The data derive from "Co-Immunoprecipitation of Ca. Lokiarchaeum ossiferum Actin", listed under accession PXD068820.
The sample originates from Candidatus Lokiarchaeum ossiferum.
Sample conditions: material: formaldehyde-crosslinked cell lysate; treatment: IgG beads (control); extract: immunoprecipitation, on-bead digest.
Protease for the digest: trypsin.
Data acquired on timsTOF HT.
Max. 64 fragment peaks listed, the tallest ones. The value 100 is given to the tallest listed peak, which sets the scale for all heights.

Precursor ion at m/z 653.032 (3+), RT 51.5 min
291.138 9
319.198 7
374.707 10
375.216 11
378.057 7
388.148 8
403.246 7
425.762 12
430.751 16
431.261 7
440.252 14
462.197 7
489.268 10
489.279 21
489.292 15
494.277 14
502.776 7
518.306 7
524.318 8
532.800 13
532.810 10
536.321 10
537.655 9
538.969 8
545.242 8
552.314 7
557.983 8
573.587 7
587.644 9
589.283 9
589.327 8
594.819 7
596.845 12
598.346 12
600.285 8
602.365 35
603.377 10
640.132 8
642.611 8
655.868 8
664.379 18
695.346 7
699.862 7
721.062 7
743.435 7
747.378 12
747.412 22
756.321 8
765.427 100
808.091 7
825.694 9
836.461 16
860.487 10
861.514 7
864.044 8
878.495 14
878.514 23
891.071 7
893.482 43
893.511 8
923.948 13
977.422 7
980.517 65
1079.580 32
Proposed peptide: IAHTIQTIVSGAYLSNLR, 99%
Theoretical neutral mass: 1956.0793 Da | Explained intensity: 55% | Bonds covered: 10 of 17 | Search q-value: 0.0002 | Protein's organism: Candidatus Lokiarchaeum | Measured neutral mass: 1956.074 Da | Order not fixed by the main ion series: I1-I5, S15-R18
Ion assignments: 489.279 (y4); 602.365 (y5); 836.461 (y7); 893.482 (y8); 980.517 (y9); 1079.580 (y10); 536.321 (b5); 664.379 (b6); 765.427 (b7); 878.514 (b8); 489.292 (b9 2+); 532.810 (b10 2+); 596.845 (b12 2+); 518.306 (b5-H2O); 747.412 (b7-H2O); 374.707 (b7-NH3 2+); 860.487 (b8-H2O); 430.751 (b8-H2O 2+); 552.314 (b11-H2O 2+)